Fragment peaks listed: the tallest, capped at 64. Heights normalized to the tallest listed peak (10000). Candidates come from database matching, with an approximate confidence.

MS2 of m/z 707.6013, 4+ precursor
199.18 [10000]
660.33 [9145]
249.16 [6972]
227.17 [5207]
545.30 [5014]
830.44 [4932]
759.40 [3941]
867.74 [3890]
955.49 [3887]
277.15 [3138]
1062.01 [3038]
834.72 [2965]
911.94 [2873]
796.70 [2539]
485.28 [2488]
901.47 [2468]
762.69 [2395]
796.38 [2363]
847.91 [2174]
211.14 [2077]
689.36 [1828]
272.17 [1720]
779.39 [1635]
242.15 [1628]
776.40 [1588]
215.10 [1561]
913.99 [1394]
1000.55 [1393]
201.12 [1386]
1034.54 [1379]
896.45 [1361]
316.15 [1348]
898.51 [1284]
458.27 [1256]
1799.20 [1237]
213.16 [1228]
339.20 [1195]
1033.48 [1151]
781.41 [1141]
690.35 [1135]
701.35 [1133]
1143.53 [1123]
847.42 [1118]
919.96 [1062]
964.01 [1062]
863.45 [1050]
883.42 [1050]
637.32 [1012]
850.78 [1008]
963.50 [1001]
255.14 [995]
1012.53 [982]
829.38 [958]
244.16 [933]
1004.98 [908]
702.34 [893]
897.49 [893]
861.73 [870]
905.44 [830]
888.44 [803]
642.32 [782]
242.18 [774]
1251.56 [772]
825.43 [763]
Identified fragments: 199.18 a2 | 227.17 b2 | 867.74 y25^3+ | 1062.01 y21^2+ | 834.72 y24^3+ | 911.94 y18^2+ | 762.69 y22^3+ | 796.38 y23^3+ | 847.91 y16^2+ | 779.39 y15^2+ | 896.45 y7 | 316.15 VDT internal | 1033.48 y20^2+ | 781.41 y6 | 1143.53 y22^2+ | 883.42 y17^2+ | 1004.98 y19^2+ | 905.44 y26^3+ | 1251.56 y24^2+
Call: IIVDTYGGWGAHGGGAFSGKDYTKVDR
Match probability: 99%
Alternative assignments: n/a
Calculated mass: 2826.3725 Da | Cleavages seen: 14 of 26 | Measured neutral mass: 2826.376 Da | Residues whose order the peaks leave open: G13-K20, Y22-R27
Probably co-isolated: YILKQQQEEAEKPLQVAAVDSSVPR [z=4] - 272.17 y2 | 277.15 b2 | 458.27 y4 | 545.30 y5 | 660.33 y6 | 759.40 y7 | 830.44 y8 | 901.47 y9

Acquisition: The origin of the sample is Homo sapiens. Sample details: strain: HEK293; material: cell lysate; extract: GFP-Trap affinity pull-down. The protease here was trypsin. How were the spectra acquired? On Q Exactive HF-X, using HCD.